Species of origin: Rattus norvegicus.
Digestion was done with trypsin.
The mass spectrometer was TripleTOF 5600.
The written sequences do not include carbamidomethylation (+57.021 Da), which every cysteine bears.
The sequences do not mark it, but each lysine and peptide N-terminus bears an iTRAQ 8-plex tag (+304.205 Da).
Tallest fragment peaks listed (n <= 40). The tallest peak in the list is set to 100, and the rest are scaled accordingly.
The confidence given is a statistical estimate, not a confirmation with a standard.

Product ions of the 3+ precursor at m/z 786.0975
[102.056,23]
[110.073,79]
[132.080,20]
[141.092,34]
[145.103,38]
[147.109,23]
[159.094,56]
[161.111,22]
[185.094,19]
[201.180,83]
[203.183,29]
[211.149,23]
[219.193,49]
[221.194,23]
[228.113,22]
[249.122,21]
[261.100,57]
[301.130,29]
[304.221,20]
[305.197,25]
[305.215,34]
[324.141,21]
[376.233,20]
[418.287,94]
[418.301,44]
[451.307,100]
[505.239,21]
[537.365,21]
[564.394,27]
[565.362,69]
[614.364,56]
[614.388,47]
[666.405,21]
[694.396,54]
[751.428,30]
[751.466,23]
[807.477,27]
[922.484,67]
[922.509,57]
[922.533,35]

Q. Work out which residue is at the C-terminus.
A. Lysine [K].

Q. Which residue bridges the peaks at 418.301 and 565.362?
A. With a residue mass of 147.068, phenylalanine (F) matches the gap of 147.061.

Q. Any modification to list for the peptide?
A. None.

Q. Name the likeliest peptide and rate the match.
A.
#1 LFELDPLTGEWHYK, 0.99

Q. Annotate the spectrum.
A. 110.07 imm(H), 159.09 imm(W), 418.30 b1, 451.31 y1, 537.37 a2, 565.36 b2, 614.39 y2, 666.41 a3, 694.40 b3, 751.43 y3, 807.48 b4, 922.51 b5